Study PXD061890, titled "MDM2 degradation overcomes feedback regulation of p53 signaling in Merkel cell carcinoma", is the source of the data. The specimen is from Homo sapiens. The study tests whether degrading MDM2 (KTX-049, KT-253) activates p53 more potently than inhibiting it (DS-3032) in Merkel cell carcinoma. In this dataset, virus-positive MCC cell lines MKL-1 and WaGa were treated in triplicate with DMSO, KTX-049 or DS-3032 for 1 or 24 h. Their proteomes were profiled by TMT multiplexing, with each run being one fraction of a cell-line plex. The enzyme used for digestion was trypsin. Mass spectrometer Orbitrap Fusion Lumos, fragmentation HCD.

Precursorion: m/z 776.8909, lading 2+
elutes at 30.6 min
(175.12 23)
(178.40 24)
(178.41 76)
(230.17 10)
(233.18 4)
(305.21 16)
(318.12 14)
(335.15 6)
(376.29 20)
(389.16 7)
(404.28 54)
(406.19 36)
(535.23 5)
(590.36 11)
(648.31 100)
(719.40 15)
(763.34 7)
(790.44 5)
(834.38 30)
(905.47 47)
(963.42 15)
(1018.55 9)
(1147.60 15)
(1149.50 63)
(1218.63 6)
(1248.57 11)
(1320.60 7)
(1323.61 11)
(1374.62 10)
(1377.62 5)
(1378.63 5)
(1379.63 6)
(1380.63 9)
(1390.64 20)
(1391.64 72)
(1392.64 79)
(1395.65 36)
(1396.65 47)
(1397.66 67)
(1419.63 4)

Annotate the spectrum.
* 648.31 = y5
* 1149.50 = y9
* 404.28 = b1
* 905.47 = b5
* 406.19 = y3
* 834.38 = y7
* 175.12 = y1
* 376.29 = a1
* 305.21 = intact tag
* 1147.60 = b7
* 719.40 = b3
* 963.42 = y8
* 318.12 = y2-17
* 590.36 = b2
* 1018.55 = b6
* 389.16 = y3-17
* 763.34 = y6
* 1218.63 = b8
* 335.15 = y2
* 790.44 = b4
* 535.23 = y4

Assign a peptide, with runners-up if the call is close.
#1 (tmtpro)-VWEADLEAC(cam)R [99%]

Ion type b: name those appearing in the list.
b1, b2, b3, b4, b5, b6, b7 and b8.